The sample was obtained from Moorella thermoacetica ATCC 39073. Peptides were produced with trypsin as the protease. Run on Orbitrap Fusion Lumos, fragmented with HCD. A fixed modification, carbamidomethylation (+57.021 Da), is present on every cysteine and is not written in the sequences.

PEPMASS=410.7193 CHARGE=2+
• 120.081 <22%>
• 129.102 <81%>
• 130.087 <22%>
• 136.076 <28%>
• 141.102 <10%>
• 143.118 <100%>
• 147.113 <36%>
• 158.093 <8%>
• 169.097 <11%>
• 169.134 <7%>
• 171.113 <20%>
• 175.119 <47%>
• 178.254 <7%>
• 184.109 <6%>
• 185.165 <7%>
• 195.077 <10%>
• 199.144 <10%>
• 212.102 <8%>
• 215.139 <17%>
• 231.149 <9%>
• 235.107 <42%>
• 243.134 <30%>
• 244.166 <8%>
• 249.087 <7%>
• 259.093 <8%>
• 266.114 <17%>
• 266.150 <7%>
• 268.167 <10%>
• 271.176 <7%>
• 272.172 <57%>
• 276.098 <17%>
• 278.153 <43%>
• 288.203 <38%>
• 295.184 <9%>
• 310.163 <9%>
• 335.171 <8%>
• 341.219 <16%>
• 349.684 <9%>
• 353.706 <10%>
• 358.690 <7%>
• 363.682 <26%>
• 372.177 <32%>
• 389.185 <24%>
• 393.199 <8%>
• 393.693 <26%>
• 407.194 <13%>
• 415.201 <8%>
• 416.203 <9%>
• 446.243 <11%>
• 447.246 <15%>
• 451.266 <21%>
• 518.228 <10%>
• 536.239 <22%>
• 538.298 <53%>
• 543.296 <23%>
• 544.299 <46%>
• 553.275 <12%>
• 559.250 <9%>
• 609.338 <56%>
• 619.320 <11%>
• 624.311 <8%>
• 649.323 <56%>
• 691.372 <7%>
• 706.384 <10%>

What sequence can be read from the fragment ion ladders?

The precursor's neutral mass is 819.424 Da, given m/z 410.7193 and charge 2+.

y ions: C-terminus first, starting mass water plus a proton (19.018):
y1 175.119: +156.101 = R
y2 288.203: +113.084 = L/I
y3 451.266: +163.063 = Y
y4 538.298: +87.032 = S
y5 609.338: +71.040 = A
y6 706.384: +97.046 = P
Step from the final y ion to the whole peptide (MH+): 114.05 = N

For the matched peptide, NPASYLR, the calculated mass is 819.424 Da. The ladders do not distinguish L from I.

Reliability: near certain
Matched peaks:
175.119 → y1
288.203 → y2
451.266 → y3
538.298 → y4
609.338 → y5
706.384 → y6
212.102 → b2
158.093 → y1-NH3
271.176 → y2-NH3
195.077 → b2-NH3
266.114 → b3-NH3
184.109 → a2
136.076 → immonium Y